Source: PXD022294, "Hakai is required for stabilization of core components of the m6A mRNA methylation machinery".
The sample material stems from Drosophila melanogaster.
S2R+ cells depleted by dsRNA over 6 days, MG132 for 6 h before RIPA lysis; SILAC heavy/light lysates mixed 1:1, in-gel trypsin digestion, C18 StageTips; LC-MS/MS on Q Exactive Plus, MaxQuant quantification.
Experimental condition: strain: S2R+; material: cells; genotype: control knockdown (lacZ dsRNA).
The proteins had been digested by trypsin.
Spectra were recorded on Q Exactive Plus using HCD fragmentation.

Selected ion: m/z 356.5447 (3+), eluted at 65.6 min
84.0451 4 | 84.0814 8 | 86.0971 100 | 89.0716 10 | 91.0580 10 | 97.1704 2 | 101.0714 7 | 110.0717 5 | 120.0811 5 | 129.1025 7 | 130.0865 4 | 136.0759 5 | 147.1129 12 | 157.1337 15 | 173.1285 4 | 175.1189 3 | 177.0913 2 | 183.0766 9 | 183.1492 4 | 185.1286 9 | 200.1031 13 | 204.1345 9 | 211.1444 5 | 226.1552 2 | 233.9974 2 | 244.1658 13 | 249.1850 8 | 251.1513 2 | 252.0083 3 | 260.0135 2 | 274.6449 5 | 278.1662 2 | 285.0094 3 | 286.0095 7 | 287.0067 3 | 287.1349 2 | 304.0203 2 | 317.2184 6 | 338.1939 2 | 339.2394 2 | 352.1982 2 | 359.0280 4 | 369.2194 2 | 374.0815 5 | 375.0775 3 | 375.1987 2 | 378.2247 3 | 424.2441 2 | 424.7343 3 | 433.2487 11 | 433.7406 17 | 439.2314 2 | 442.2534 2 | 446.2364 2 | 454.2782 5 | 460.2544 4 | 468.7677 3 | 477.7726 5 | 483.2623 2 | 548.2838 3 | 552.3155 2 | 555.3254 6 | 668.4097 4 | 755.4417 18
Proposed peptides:
1) IAQSLTHLGK (prob. 99%)
Calculated mass: 1066.6135 Da | Precursor mass error: -1.1 ppm | Explained intensity: 66% | Bond coverage: 9 of 9 | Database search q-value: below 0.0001 | Species: Drosophila melanogaster
Assignments: Imm-Q-17 (84.0451), Imm-K-17 (84.0814), Imm-L/I (86.0971), Imm-Q (101.0714), Imm-H (110.0717), y1-18 (129.1025), y1-17 (130.0865), y1 (147.1129), a2 (157.1337), b2 (185.1286), int(AQ) (200.1031), y2 (204.1345), int(HL) (251.1513), y5^2+ (278.1662), int(AQS) (287.1349), y3 (317.2184), int(LTH) (352.1982), y7-18^2+ (369.2194), y7^2+ (378.2247), y8-18^2+ (433.2487), y8-17^2+ (433.7406), int(SLTH) (439.2314), y8^2+ (442.2534), y4 (454.2782), y9-18^2+ (468.7677), y9^2+ (477.7726), y5 (555.3254), y6 (668.4097), y7 (755.4417)